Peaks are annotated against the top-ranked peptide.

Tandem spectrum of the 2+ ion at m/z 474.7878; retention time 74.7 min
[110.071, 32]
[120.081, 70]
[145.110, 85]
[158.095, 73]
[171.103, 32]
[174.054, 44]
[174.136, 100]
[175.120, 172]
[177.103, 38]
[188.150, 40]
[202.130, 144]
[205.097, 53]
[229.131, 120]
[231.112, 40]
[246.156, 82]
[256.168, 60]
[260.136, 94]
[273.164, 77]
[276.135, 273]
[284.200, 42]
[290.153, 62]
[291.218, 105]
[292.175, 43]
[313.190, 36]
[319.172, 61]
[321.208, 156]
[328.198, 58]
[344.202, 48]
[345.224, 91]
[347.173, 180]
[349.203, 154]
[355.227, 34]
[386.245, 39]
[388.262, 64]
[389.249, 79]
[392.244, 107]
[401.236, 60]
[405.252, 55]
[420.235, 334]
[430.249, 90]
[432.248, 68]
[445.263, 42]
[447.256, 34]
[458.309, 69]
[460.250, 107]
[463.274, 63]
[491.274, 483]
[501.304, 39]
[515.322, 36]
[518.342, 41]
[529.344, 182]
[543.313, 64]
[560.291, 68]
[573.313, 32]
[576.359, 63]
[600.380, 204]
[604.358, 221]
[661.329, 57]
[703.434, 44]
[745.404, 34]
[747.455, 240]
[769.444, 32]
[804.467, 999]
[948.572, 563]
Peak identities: imm F at 120.081; tag ion at 145.110; y1-NH3 at 158.095; a1 at 174.136; y1 at 175.120; b1 at 202.130; y2-NH3 at 229.131; y2 at 246.156; int. AAL at 256.168; a2 at 321.208; y3-NH3 at 328.198; y3 at 345.224; b2 at 349.203; a3 at 392.244; b3 at 420.235; y4 at 458.309; b4 at 491.274; y5 at 529.344; a5 at 576.359; y6 at 600.380; b5 at 604.358; b6 at 703.434; y7 at 747.455; prec at 948.572
Possible peptides:
- [iTRAQ4plex]-GFAALVAR - 0.99
Modified residues: an iTRAQ 4-plex tag on the N-terminus
Precursor error: -6.7 ppm
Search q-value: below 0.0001
Protein's organism: Acidithiobacillus ferrooxidans
Neutral mass: 947.561 Da
Stretches of unproven order: none

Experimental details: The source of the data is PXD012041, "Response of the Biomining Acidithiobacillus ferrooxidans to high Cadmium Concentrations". The sample was taken from Acidithiobacillus ferrooxidans ATCC 53993. Sample details: strain: ATCC 53993; material: cells; itraq mix: control (114), adapted to 100 mM CdSO4 (115), 60 min shock in 75 mM CdSO4 (116). Peptides were produced with trypsin as the protease. The data come from TripleTOF 5600.